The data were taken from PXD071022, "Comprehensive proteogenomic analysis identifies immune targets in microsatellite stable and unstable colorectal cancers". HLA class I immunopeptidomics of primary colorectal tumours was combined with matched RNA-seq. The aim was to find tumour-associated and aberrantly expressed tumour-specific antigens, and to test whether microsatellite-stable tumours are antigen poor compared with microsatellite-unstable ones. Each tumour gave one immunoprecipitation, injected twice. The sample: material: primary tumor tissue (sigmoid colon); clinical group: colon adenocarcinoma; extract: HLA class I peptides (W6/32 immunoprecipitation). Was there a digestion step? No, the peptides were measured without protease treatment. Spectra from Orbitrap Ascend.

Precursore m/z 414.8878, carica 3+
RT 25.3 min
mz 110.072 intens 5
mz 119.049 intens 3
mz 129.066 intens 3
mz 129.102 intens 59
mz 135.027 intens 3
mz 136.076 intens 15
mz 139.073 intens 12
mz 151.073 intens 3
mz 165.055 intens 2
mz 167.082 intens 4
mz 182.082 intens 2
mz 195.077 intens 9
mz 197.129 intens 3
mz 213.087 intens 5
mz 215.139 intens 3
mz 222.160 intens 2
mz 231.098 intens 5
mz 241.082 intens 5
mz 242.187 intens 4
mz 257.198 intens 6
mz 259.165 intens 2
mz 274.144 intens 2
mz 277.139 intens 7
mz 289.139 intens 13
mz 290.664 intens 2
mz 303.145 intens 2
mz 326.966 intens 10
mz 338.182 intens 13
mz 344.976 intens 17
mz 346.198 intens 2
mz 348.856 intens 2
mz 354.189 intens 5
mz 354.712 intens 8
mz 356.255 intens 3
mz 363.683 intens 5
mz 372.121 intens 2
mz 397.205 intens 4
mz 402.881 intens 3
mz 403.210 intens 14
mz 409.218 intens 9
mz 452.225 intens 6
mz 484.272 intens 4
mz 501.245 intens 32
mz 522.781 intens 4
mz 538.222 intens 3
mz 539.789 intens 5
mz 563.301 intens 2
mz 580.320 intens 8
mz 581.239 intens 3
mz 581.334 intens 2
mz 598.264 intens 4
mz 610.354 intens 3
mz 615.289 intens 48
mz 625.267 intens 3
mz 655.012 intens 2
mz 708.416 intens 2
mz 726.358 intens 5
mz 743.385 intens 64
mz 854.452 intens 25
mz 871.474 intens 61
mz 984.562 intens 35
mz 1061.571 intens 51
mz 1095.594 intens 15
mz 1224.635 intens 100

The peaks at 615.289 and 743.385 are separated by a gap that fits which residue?
Taking the difference yields 128.096, in agreement with lysine (K), residue mass 128.095.

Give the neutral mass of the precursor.
Evaluating 3 × (m/z − 1.00728) gives 1241.642 Da.

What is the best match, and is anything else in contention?
EEIKKNYRY
Certainty: 99%

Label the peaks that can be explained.
136.076 = imm. Y, 182.082 = y1, 231.098 = a2, 241.082 = b2-H2O, 242.187 = int. IK, 257.198 = int. KK, 338.182 = y2, 363.683 = y5-NH3 2+, 484.272 = y7-NH3 2+, 501.245 = y3, 522.781 = b8-NH3 2+, 598.264 = y4-NH3, 610.354 = b5-H2O, 615.289 = y4, 726.358 = y5-NH3, 743.385 = y5, 854.452 = y6-NH3, 871.474 = y6, 984.562 = y7, 1061.571 = b8, 1095.594 = y8-H2O

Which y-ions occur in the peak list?
y1, y2, y3, y4, y5, y6 and y7.